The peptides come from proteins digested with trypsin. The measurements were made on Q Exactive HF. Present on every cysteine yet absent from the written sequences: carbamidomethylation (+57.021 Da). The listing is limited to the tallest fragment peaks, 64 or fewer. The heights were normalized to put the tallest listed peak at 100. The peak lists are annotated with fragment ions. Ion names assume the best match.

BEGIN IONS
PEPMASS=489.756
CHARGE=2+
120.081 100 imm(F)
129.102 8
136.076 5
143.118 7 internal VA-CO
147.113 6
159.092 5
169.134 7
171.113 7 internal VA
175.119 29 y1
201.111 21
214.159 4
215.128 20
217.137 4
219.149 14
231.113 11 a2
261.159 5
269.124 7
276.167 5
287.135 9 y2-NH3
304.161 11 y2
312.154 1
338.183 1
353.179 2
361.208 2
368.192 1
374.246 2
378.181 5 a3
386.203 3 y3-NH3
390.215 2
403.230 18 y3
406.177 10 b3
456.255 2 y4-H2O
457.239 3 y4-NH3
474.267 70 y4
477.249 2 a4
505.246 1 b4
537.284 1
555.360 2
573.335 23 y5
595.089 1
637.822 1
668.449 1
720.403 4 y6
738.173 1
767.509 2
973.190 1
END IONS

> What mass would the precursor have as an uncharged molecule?
977.497 Da, obtained as 2 × (m/z − 1.00728).

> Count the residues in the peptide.
It has 8 residues.

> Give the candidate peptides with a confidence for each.
(pyro)-QFFVAVER - 0.99